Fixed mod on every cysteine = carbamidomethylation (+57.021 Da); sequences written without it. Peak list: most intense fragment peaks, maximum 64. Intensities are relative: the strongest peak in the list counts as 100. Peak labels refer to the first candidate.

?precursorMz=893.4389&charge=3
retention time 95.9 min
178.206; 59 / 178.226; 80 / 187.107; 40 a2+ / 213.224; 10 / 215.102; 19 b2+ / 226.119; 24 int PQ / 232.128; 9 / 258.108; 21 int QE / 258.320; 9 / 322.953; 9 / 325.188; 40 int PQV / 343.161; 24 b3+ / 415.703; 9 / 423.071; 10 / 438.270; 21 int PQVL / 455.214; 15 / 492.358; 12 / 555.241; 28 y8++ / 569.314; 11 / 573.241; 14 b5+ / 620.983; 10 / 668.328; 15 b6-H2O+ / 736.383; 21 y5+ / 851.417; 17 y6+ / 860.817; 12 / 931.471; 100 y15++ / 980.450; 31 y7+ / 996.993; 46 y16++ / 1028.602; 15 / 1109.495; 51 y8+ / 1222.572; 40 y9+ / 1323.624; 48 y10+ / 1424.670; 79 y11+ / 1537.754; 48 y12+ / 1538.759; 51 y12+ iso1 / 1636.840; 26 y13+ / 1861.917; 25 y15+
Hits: {"DVQETLMPQVLTTLEEDSK[GG]MTR": "99%"}
Modified residues: a diglycine remnant of ubiquitin on K19; Chemical formula: C111H188N30O42S2; Calculated monoisotopic mass: 2677.2939 Da; Precursor mass error: +0.4 ppm; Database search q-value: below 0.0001; Protein: Dynein axonemal assembly factor 5 (DNAAF5, Q86Y56); Location: 697-718; Observed mass: 2677.295 Da; Order not fixed by the main ion series: D1-V2, E4-T5, P8-Q9, S18-R22

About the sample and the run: Sample: Homo sapiens. Sample conditions: strain: HEK293T; material: cells; genotype: mysterin RZ finger mutant (H4509A) overexpression; extract: K-ε-GG ubiquitin remnant peptide enrichment. Proteins were cut into peptides with trypsin. Acquisition: HCD on Orbitrap Fusion Lumos.